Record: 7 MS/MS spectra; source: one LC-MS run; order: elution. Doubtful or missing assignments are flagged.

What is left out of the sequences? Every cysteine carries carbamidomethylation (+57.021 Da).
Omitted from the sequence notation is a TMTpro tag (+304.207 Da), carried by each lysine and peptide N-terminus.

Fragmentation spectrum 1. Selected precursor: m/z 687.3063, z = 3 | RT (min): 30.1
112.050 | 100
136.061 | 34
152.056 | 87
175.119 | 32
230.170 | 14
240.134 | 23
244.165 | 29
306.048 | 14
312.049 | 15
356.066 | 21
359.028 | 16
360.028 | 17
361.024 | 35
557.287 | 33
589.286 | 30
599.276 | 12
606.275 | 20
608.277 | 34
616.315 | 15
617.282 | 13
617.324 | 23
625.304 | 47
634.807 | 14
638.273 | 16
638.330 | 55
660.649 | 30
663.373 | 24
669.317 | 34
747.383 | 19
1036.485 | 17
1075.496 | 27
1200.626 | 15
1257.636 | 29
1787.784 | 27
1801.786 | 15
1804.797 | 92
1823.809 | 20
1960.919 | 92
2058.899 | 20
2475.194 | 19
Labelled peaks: 175.12 y1; 625.30 y5; 747.38 b4; 634.81 b8++; 608.28 y5-NH3; 669.32 b9-H3PO4++; 1787.78 b13-H3PO4
Putative peptide: ETPDSYRDS[Phospho]PHSER
ID confidence: 85%
PTMs: phosphorylation on S9; Cleavages seen: 4 of 13; Species: Mus musculus; Measured neutral mass: 2058.897 Da

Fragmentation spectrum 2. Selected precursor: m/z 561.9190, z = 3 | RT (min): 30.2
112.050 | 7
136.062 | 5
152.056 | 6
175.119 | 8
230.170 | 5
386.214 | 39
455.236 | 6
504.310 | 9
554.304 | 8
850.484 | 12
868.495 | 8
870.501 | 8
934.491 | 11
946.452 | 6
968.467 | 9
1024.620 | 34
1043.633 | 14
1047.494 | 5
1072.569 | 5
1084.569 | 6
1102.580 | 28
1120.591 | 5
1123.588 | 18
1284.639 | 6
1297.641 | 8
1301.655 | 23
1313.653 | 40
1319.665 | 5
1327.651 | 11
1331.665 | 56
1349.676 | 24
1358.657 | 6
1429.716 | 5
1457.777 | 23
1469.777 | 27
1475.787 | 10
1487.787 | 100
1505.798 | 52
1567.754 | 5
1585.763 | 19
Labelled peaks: 175.12 y1; 386.21 y4; 455.24 y5-H3PO4; 554.30 y6-H3PO4; 934.49 b6-H3PO4
Putative peptide: TS[Phospho]SSERVS[Phospho]PGGR
ID confidence: 30%
Competing matches: T[Phospho]SSSERVS[Phospho]PGGR [30%]; TSS[Phospho]SERVS[Phospho]PGGR [15%]; TSSS[Phospho]ERVS[Phospho]PGGR [10%]
The fragments leave the site open.
Species: Mus musculus; Measured neutral mass: 1682.735 Da

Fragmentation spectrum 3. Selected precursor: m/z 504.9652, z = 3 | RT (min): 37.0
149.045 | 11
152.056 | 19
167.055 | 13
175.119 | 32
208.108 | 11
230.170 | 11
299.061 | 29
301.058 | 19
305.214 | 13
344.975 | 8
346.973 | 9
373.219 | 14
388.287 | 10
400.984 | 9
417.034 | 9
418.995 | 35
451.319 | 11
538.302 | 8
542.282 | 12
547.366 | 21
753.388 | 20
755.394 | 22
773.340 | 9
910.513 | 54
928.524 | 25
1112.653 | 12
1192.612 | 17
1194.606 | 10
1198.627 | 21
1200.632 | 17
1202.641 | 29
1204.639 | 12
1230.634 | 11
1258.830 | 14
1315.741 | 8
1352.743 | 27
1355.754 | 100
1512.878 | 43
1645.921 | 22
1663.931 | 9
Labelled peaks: 175.12 y1; 1512.88 precursor; 305.21 tag ion
Putative peptide: STMGKPQR
ID confidence: 60%
Measured neutral mass: 1511.874 Da

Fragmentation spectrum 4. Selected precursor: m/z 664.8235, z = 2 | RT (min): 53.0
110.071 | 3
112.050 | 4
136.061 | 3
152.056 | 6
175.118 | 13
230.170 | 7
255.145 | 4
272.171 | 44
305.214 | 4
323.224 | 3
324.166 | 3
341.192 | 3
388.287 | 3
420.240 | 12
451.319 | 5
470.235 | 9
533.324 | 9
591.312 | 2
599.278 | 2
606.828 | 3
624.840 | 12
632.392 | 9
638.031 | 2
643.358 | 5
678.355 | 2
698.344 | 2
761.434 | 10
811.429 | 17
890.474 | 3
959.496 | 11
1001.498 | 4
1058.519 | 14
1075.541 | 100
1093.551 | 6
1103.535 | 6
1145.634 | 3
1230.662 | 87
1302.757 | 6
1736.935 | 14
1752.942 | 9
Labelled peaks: 175.12 y1; 272.17 y2; 420.24 b1; 533.32 b2; 632.39 b3; 761.43 b4; 890.47 b5; 255.15 y2-NH3; 341.19 y3-H3PO4; 470.24 y4-H3PO4; 599.28 y5-H3PO4; 698.34 y6-H3PO4; 811.43 y7-H3PO4; 959.50 b6-H3PO4; 305.21 tag ion
Putative peptide: DIVEES[Phospho]PR
ID confidence: 99%
PTMs: phosphorylation on S6; Cleavages seen: 7 of 7; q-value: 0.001; Species: Mus musculus; Measured neutral mass: 1327.632 Da

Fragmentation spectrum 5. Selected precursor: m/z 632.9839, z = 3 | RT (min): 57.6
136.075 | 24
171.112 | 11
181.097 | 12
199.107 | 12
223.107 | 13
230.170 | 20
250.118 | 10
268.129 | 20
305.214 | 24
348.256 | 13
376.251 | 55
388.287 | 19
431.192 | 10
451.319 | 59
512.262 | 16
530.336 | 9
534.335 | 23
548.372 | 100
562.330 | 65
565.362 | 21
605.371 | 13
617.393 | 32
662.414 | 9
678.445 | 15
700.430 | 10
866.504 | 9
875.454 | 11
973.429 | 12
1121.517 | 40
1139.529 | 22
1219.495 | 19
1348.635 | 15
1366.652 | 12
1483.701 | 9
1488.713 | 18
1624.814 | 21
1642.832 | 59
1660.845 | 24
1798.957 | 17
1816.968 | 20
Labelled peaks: 451.32 y1; 565.36 y2; 678.45 y3; 973.43 b5; 1219.50 b7; 530.34 b2-H3PO4; 875.45 b5-H3PO4; 1121.52 b7-H3PO4; 1348.64 b9-H3PO4; 305.21 tag ion
Putative peptide: RS[Phospho]SEEMDLNK
ID confidence: 70%
Competing matches: RSS[Phospho]EEMDLNK [30%]
The fragments leave the site open.
Species: Mus musculus; Measured neutral mass: 1895.930 Da

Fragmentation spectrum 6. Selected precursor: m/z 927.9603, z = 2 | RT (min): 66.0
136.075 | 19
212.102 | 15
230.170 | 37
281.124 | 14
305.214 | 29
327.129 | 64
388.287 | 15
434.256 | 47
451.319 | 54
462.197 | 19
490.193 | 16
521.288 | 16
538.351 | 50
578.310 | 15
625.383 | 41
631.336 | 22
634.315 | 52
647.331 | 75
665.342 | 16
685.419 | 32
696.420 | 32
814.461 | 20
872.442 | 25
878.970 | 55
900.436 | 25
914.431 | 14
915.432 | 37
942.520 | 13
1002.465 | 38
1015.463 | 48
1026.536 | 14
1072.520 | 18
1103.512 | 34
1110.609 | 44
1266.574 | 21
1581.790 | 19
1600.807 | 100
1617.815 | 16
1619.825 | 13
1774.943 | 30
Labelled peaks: 451.32 y1; 538.35 y2; 685.42 y3; 814.46 y4; 942.52 y5; 1110.61 y7; 434.26 b1; 521.29 b2; 578.31 b3; 647.33 b4-H3PO4; 1072.52 b8-H3PO4; 878.97 precursor-H3PO4++; 305.21 tag ion
Putative peptide: ESGS[Phospho]PAQEFSK
ID confidence: 99%
PTMs: phosphorylation on S4; Cleavages seen: 9 of 10; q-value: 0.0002; Species: Mus musculus; Measured neutral mass: 1853.906 Da

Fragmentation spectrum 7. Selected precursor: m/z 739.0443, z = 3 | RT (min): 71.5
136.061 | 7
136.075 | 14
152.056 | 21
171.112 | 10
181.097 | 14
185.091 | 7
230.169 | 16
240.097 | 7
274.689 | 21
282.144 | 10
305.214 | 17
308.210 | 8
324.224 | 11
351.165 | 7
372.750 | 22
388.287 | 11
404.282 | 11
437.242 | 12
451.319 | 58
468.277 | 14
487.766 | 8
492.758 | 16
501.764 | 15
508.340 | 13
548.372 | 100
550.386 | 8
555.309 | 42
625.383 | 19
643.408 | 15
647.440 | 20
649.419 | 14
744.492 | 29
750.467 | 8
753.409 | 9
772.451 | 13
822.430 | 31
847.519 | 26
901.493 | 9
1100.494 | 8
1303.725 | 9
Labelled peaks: 451.32 y1; 548.37 y2; 274.69 y2++; 649.42 y3; 750.47 y4; 847.52 y5; 468.28 b1; 555.31 b2; 753.41 b4; 822.43 b5-H3PO4; 1100.49 b7-H2O; 185.09 internal-SP; 136.08 Imm-Y; 305.21 tag ion
Putative peptide: YSPTS[Phospho]PTYSPTTPK
ID confidence: 90%
Competing matches: YSPTSPTYS[Phospho]PTTPK [5%]
The fragments leave the site open.
PTMs: phosphorylation on S5; Cleavages seen: 8 of 13; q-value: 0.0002; Species: Mus musculus; Measured neutral mass: 2214.111 Da

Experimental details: Biological source: Mus musculus. Recorded for this sample: material: chondrocytes; extract: phosphopeptide enriched (Fe-NTA); fraction: 01. Enzyme used for proteolysis: trypsin. The mass spectrometer was Orbitrap Fusion Lumos.